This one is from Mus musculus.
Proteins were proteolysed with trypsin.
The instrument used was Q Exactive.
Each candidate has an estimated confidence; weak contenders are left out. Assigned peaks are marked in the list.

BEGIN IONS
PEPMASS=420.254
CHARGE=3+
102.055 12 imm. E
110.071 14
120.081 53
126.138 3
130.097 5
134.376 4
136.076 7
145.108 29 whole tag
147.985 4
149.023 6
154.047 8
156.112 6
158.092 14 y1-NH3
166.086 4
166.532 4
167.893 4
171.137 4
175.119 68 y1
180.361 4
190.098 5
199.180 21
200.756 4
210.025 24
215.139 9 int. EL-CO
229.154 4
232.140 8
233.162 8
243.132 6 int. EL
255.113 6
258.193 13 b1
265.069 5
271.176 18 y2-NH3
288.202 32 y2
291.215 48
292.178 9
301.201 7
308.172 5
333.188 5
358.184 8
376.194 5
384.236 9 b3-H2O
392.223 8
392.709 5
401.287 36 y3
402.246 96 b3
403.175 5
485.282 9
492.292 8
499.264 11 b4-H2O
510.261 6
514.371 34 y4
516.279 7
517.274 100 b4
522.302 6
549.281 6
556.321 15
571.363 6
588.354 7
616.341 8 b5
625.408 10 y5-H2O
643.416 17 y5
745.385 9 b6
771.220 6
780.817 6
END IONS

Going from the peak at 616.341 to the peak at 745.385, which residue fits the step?
A difference of 129.044 is observed; it matches glutamate (E), residue mass 129.043.

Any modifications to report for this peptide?
Yes. On the peptide: an iTRAQ 4-plex tag on the N-terminus.

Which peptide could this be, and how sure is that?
{"(itraq4)-LGSDVELLLR": "very high"}

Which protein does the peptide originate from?
Complex III assembly factor LYRM7 (Lyrm7, Q9DA03), residues 58 to 67.

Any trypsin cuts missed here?
No.

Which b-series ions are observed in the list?
b1, b3, b4, b5 and b6.

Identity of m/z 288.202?
The peak at m/z 288.202 belongs to y2, i.e. the last 2 residues (LR), charge 1+.